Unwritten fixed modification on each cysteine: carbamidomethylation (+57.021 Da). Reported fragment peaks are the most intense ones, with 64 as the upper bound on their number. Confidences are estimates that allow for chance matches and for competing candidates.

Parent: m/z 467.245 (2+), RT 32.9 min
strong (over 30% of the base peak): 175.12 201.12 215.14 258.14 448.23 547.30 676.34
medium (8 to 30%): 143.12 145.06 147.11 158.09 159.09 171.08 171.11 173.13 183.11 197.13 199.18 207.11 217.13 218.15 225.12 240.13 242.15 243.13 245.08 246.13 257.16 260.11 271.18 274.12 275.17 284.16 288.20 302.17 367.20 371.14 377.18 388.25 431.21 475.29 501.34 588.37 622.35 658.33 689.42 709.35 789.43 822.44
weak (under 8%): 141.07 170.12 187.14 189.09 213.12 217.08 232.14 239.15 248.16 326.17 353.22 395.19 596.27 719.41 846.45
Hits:
1. SGLEVCLR: 99%
Share of listed intensity explained: 54%
From protein: Importin subunit beta-5 (MMYC01_201569, A0A175WBV6)
Neutral mass: 932.475 Da
Assignments:
- y5, 676.34
- y4, 547.30
- LE-CO internal, 215.14
- y1, 175.12
- b3, 258.14
- y3, 448.23
- y5-H2O, 658.33
- CL-CO internal, 246.13
- GL-CO internal, 143.12
- y3-NH3, 431.21
- y2, 288.20
- LE-H2O internal, 225.12
- y6, 789.43
- LE internal, 243.13
- b3-H2O, 240.13
- y2-NH3, 271.18
- GL internal, 171.11
- VC internal, 260.11
- b2, 145.06
- CL internal, 274.12
- y1-NH3, 158.09
- y7, 846.45

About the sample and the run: Material from Madurella mycetomatis was analysed. Experimental condition: strain: MM55; material: mycelia; treatment: iron limitation; time: 7 days; medium: iron-deplete yeast nitrogen base with glucose and glutamine, pH 6.5; extract: SDS lysate, FASP tryptic digest. Proteins were subjected to digestion with trypsin. Peptides were fragmented with HCD and the spectra were recorded on Q Exactive.